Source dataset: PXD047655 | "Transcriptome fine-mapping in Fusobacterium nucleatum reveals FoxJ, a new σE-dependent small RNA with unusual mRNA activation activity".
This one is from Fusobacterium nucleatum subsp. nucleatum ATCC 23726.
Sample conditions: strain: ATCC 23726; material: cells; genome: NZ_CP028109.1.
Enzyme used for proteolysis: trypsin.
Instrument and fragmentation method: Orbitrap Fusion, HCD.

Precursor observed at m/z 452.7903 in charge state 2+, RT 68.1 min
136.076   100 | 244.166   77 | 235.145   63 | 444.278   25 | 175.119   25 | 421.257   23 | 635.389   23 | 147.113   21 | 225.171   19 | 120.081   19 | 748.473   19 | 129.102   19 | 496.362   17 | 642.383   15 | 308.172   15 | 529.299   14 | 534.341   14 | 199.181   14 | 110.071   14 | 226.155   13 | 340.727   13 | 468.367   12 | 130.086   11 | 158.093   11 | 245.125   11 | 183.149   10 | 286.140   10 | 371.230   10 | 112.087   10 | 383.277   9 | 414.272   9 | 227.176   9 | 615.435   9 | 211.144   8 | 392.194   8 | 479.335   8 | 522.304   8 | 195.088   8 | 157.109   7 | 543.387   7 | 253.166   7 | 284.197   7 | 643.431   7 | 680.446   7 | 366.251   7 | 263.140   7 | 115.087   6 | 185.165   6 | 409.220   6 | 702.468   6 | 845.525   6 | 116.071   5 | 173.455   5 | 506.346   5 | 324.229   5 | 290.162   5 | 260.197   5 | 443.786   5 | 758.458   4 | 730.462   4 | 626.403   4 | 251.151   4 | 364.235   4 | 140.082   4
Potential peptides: {"RILIFSR": "almost certain"}
PTMs: none | Formula: C42H73N13O9 | Error: +0.7 ppm | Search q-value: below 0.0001 | Source protein: DNA polymerase III, beta subunit (dnaN, D5RFT5) | Location: 274-280 | Species: Fusobacterium nucleatum | Measured neutral mass: 903.566 Da
Identified fragments: 112.087 -> immonium R-NH3, 120.081 -> immonium F, 157.109 -> y1-H2O, 158.093 -> y1-NH3, 175.119 -> y1, 245.125 -> y2-NH3, 253.166 -> b2-NH3, 366.251 -> b3-NH3, 383.277 -> b3, 392.194 -> y3-NH3, 409.220 -> y3, 443.786 -> precursor-H2O^2+, 444.278 -> precursor-NH3^2+, 468.367 -> a4, 479.335 -> b4-NH3, 496.362 -> b4, 522.304 -> y4, 615.435 -> a5, 626.403 -> b5-NH3, 635.389 -> y5, 643.431 -> b5, 702.468 -> a6, 730.462 -> b6, 748.473 -> y6